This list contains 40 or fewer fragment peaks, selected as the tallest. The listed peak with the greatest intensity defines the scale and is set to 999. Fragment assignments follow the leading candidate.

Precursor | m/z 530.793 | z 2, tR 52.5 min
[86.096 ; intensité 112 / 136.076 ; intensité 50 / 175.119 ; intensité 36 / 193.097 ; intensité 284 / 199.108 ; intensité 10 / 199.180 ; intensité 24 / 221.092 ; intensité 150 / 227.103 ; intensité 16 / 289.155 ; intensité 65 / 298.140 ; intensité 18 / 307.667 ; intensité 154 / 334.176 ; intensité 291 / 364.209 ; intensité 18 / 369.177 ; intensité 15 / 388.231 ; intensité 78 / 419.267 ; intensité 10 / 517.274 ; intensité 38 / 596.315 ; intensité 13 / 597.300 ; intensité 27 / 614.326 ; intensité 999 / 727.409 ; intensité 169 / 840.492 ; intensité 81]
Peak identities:
  175.12 y1+ +R
  388.23 y4+ +AAA
  517.27 y5+ +E
  614.33 y6+ +P
  307.67 y6++
  727.41 y7+ +L
  364.21 y7++
  840.49 y8+ +L
  221.09 b2+ +GY
  334.18 b3+ +L
  596.32 y6-H2O+
  597.30 y6-NH3+
  193.10 a2+
  199.11 internal PE-CO
  227.10 internal PE
  298.14 internal PEA
  369.18 internal PEAA
  86.10 immonium L/I
  136.08 immonium Y
Likeliest peptide: GYLLPEAAAR
Confidence: almost certain
Runners-up: nothing close
Bond coverage: 6 of 9 | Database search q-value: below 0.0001 | Protein match: monodehydroascorbate reductase (NADH) (KIW84_035069, A0A9D5B5F5) | Residues: 52-61 | Neutral mass: 1059.571 Da | Stretches of unproven order: G1-Y2

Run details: The sample was sourced from Lathyrus oleraceus. Sample details: material: chloroplast membrane fraction; extract: sucrose gradient membrane fraction, in-gel tryptic digest. Proteins were cut into peptides with trypsin. MS instrument: Orbitrap Eclipse.